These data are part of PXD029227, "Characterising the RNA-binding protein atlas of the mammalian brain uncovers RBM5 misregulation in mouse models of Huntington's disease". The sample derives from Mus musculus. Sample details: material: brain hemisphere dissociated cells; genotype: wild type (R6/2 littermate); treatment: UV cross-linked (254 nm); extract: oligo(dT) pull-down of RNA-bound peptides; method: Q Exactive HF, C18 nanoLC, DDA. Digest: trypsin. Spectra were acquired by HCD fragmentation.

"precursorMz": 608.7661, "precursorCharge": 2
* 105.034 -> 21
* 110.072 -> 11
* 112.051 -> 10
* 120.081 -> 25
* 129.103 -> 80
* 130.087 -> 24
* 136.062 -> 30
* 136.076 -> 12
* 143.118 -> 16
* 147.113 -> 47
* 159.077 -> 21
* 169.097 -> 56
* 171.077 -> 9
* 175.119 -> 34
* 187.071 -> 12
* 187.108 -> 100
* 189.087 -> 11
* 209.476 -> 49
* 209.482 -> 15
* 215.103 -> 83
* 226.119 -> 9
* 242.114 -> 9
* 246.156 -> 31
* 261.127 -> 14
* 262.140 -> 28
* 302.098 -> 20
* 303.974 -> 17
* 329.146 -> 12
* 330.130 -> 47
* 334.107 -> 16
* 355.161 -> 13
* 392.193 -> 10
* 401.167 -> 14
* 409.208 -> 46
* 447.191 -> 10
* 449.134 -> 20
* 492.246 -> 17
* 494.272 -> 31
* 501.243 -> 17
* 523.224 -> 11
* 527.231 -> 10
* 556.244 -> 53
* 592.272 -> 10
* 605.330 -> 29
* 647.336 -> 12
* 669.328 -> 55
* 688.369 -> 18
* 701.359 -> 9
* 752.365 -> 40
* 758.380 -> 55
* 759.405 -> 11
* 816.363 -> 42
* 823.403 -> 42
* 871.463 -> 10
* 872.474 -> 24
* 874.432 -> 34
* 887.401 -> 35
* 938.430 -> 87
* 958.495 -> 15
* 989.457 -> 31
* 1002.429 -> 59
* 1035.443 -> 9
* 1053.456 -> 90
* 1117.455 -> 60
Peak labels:
147.113  y1
262.140  y2
409.208  y3
556.244  y4
669.328  y5
816.363  y6
887.401  y7
1002.429  y8
1117.455  y9
215.103  b2
330.130  b3
401.167  b4
129.103  y1-H2O
130.087  y1-NH3
492.246  y4-CH4SO
605.330  y5-CH4SO
752.365  y6-CH4SO
823.403  y7-CH4SO
938.430  y8-CH4SO
1053.456  y9-CH4SO
187.108  a2
302.098  internal-DDA
334.107  internal-DAM[+15.9949]
447.191  internal-DAM[+15.9949]L
449.134  internal-DDAM[+15.9949]
523.224  internal-LM[+15.9949]FD
120.081  F immonium
Putative IDs: {"VDDAM[+15.9949]LM[+15.9949]FDK": "confident"}
PTMs: oxidation on M5 and oxidation on M7
Precursor error: +2.0 ppm
Bonds covered: 9 of 9
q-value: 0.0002
Source protein: RNA-binding protein Musashi homolog 1 (Msi1, Q61474)
Location: 135-144
Neutral mass: 1215.518 Da